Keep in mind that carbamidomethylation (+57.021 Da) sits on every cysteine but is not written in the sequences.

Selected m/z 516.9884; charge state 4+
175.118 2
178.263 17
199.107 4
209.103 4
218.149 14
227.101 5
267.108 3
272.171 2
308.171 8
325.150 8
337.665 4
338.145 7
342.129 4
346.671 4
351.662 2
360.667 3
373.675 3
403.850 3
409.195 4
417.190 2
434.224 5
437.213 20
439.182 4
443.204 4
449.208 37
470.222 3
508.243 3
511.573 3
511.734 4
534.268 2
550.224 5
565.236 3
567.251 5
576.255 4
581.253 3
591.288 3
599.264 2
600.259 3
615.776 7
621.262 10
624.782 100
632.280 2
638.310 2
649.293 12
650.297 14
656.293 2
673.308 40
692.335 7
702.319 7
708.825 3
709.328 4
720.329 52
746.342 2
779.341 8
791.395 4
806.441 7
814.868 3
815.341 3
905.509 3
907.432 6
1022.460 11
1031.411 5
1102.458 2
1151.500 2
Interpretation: VAHEPDAPPEDKESESEAK (almost certain, 99%)
Modified residues: none
Chemical formula: C86H133N23O36
Calculated mass: 2063.9284 Da
Error: -1.9 ppm
Intensity explained: 81%
Bond coverage: 14 of 18
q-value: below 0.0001
Neutral mass: 2063.924 Da
Residues the ladder does not order: V1-A2, S14-E15, S16-E17, A18-K19
Explained peaks:
ion	m/z
y11²⁺	624.782
b7	720.329
y12²⁺	673.308
y12³⁺	449.208
b4	437.213
y6	650.297
y2	218.149
b6	649.293
y9	1022.460
y7	779.341
b3	308.171
b6²⁺	325.150
y11-H2O²⁺	615.776
AHE internal	338.145
a7	692.335
b7-H2O	702.319
y8	907.432
y4	434.224
y10-H2O²⁺	567.251
EP internal	227.101
PPED internal	439.182
EPD internal	342.129
y4-NH3²⁺	209.103
y13²⁺ 13C	709.328
b8²⁺	409.195
y9²⁺	511.734
y10²⁺	576.255
EP-CO internal	199.107
PEDK internal	470.222
y13²⁺	708.825
HE internal	267.108
b7²⁺	360.667
y15²⁺	814.868
y10	1151.500
PEDKE internal	599.264
b5	534.268
y17³⁺	632.280
b7-H2O²⁺	351.662

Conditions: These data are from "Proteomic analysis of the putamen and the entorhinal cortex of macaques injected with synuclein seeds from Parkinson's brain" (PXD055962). Experimental condition: organism: Papio (baboon). The digest was prepared with trypsin. Instrument: Orbitrap Fusion Lumos, HCD.